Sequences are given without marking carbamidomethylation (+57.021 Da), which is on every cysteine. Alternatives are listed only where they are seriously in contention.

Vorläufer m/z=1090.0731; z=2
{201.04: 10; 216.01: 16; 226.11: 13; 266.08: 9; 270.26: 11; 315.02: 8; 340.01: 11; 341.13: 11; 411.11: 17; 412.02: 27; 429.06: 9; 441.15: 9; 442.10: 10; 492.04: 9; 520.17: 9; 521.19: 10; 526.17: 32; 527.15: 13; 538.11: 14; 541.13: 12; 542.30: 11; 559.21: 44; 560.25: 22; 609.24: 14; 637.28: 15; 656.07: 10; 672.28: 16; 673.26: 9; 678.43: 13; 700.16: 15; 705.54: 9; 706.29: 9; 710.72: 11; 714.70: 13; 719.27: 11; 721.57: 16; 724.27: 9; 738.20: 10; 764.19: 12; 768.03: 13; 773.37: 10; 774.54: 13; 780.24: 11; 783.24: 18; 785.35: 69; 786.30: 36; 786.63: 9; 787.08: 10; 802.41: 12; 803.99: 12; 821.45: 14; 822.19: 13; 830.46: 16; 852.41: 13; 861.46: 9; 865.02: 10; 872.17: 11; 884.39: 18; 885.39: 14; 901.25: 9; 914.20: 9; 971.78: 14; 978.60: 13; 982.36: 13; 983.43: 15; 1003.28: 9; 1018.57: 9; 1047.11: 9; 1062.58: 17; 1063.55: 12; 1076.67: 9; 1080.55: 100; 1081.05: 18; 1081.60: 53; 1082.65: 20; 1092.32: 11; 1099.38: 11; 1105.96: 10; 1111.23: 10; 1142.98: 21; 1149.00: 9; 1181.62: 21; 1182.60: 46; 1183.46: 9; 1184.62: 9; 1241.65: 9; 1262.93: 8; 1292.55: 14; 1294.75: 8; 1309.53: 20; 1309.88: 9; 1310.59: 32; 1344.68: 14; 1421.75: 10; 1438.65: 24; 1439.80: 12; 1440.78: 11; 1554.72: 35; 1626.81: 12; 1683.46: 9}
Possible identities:
1. TNPAGNADEQTPVVLIRPSLS: high, 99%
Modifications: none
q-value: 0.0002
Source protein: F420-0:Gamma-glutamyl ligase (Tery_4381, Q10WK3)
Residues: 371-391
Taxon: Trichodesmium erythraeum
Ions assigned:
559.21: y5
672.28: y6
785.35: y7
884.39: y8
983.43: y9
1080.55: y10
1181.62: y11
1309.53: y12
1438.65: y13
216.01: b2
441.15: b5
1099.38: b11
201.04: y2-H2O
1062.58: y10-H2O
538.11: b6-NH3
609.24: b7-NH3
724.27: b8-NH3
1081.05: prec-H2O 2+
560.25: y5 M+1
673.26: y6 M+1
786.30: y7 M+1
1439.80: y13 M+1

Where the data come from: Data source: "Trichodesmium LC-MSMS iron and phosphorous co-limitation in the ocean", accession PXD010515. Taxon: Trichodesmium erythraeum IMS101. Protease used: trypsin. MS/MS acquired on Orbitrap Fusion. Fragments were measured at unit resolution, so match them within 0.5 m/z.